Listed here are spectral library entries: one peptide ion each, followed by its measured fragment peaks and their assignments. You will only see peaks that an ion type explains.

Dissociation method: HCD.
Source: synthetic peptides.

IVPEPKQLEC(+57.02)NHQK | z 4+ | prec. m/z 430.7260
129.102 4 y1-H2O
147.113 2 y1
185.165 40 a2
199.108 17 int(PE-CO)
213.160 14 b2
226.155 4 int(PK)
227.103 20 int(PE)
257.161 1 y2-H2O
258.145 2 y2-NH3
275.171 2 y2
354.213 1 int(PKQ)
377.689 7 y12^4
377.940 5 y12^4 13C
412.228 2 y3
427.884 7 y10^3
464.720 1 y7^2
503.249 100 y12^3
520.236 1 y8-NH3^2
526.273 1 y4
528.748 1 y8^2
536.270 17 y13^3
592.796 3 y9^2
596.343 1 int(PKQLE)
632.317 3 y10-H2O^2
632.811 8 y10-NH3^2
641.323 69 y10^2
686.304 3 y5
696.839 5 y11-H2O^2
705.844 4 y11^2
754.371 2 y12^2
815.347 2 y6
928.432 2 y7
1056.493 2 y8
Confidence in the match: firm, 99%

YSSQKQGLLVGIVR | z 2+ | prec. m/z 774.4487
136.075 5 immonium Y
175.119 14 y1
216.098 6 int(SQ)
223.108 3 a2
251.102 8 b2
257.161 5 y2-NH3
274.187 8 y2
320.124 3 b3-H2O
344.193 6 int(SQK)
444.293 29 y4
448.182 10 b4-H2O
466.194 18 b4
541.856 17 y10^2
543.362 16 y5
594.289 17 b5
597.375 8 y11-NH3^2
605.884 16 y11^2
640.895 3 y12-NH3^2
649.401 50 y12^2
656.446 26 y6
683.910 2 y13-H2O^2
684.408 3 y13-NH3^2
692.917 23 y13^2
704.336 8 b6-H2O
722.347 29 b6
765.447 51 p-H2O^2
765.936 100 p-NH3^2
769.530 10 y7
779.368 4 b7
826.551 68 y8
892.455 13 b8
937.587 6 y9-NH3
954.610 85 y9
1005.538 9 b9
1082.702 30 y10
1104.603 15 b10
1210.760 4 y11
1274.709 5 b12
1297.797 2 y12
1373.785 8 b13
Confidence in the match: firm, 99%

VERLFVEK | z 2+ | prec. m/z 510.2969
120.081 1 immonium F
129.102 31 y1-H2O
130.086 23 y1-NH3
147.113 59 y1
201.123 5 a2
229.118 5 b2
258.145 32 y2-H2O
276.155 31 y2
323.188 4 b5^2
372.728 3 b6^2
375.224 9 y3
385.219 7 b3
396.242 15 y6^2
437.248 4 b7^2
460.761 4 y7^2
498.302 5 b4
501.296 18 p-H2O^2
516.330 1 int(RLFV)
522.292 3 y4
617.370 4 y5-H2O
628.349 1 b5-NH3
635.381 4 y5
645.371 33 b5
716.446 17 a6
744.440 74 b6
791.481 5 y6
845.485 11 a7
873.483 100 b7
902.501 1 y7-H2O
920.516 4 y7
Confidence in the match: firm, 99%

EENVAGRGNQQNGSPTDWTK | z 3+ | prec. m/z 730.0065
231.097 4 a2
241.082 7 b2-H2O
248.160 4 y2
259.092 11 b2
355.124 17 b3-H2O
373.135 13 b3
374.187 10 y6^2
434.241 4 y3
444.212 6 a4
454.193 26 b4-H2O
472.205 13 b4
519.241 9 b10-H2O^2
525.232 12 b5-H2O
528.249 5 b10^2
543.240 6 b5
567.269 4 y10^2
567.767 4 y10^2 13C
583.271 8 b11-H2O^2
583.765 6 b11-NH3^2
592.279 12 b11^2
631.295 5 y11^2
640.293 6 b12-H2O^2
640.790 7 b12-NH3^2
643.977 4 y18^3
649.302 10 b12^2
668.802 6 b13-H2O^2
669.303 8 b13-NH3^2
677.813 4 b13^2
712.818 11 b14-NH3^2
721.325 13 b14^2
724.006 24 p-H2O^3
724.336 62 p-NH3^3
747.368 42 y6
794.879 4 y14^2
795.373 4 b8-H2O
814.875 12 y15-NH3^2
823.389 41 y15^2
823.889 46 y15^2 13C
834.402 8 y7
849.900 3 y16-H2O^2
850.394 21 y16-NH3^2
858.907 100 y16^2
891.422 26 y8
908.442 13 y17^2
965.465 30 y18^2
1005.463 21 y9
1037.479 4 b10-H2O
1133.522 4 y10
Confidence in the match: firm, 99%